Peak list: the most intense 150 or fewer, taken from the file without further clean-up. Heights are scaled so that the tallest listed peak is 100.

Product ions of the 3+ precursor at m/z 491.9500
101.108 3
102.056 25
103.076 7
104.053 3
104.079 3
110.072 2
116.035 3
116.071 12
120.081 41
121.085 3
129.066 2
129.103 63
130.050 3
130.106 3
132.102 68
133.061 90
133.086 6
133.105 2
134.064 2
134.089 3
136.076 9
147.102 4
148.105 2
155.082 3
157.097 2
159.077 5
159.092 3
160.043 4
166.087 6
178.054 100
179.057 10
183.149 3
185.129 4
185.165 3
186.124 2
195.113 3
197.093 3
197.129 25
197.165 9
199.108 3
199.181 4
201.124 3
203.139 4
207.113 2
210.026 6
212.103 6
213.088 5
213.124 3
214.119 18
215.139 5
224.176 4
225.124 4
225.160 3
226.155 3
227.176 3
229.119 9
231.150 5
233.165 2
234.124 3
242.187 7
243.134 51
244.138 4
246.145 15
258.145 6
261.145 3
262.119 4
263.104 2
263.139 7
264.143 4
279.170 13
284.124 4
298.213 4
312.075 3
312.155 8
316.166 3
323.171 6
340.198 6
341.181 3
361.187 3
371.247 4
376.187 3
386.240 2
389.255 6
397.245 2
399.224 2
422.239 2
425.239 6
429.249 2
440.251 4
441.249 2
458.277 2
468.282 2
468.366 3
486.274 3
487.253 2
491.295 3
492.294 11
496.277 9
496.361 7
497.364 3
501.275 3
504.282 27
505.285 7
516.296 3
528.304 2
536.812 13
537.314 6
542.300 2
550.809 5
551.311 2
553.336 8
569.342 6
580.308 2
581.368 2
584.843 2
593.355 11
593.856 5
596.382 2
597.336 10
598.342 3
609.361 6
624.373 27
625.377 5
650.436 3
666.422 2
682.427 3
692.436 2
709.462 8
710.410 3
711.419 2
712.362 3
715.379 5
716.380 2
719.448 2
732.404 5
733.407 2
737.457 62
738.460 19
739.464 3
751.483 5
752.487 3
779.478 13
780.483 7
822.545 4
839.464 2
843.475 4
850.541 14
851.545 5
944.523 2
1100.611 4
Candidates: {"KLFDPNKTGVIEL": 0.99}
PTMs: none
Monoisotopic mass: 1472.8239 Da
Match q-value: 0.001
Organism: Macrostomum lignano
Neutral mass: 1472.828 Da
Residues whose order the peaks leave open: K1-L2, P5-N6
Peak labels:
m/z 101.11: a1
m/z 102.06: E immonium
m/z 120.08: F immonium
m/z 121.09: F immonium+i
m/z 132.10: y1
m/z 133.11: y1+i
m/z 186.12: b3-H2O^2
m/z 224.18: b2-H2O
m/z 225.16: b2-NH3
m/z 242.19: b2
m/z 243.13: y2-H2O
m/z 244.14: y2-H2O+i
m/z 258.15: internal TGV
m/z 261.15: y2
m/z 340.20: internal PNK
m/z 371.25: b3-H2O
m/z 376.19: internal LFD
m/z 386.24: internal KTGV
m/z 389.26: b3
m/z 399.22: internal GVIE
m/z 422.24: b7^2
m/z 441.25: internal PNKT
m/z 486.27: p-NH3^3
m/z 487.25: b4-NH3
m/z 501.28: b9^2
m/z 504.28: b4
m/z 505.29: b4+i
m/z 542.30: b10-NH3^2
m/z 550.81: b10^2
m/z 551.31: b10^2+i
m/z 597.34: internal PNKTGV
m/z 598.34: internal PNKTGV+i
m/z 715.38: b6
m/z 716.38: b6+i
m/z 843.48: b7
m/z 944.52: b8
m/z 1100.61: b10

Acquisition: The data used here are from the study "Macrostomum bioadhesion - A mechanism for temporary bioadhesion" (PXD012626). The specimen is from Macrostomum lignano. The sample: strain: DV1; material: tail tissue; extract: deglycosylated. The proteins were cleaved with Lys-N. The mass spectrometer used was Q Exactive, with HCD as the fragmentation method.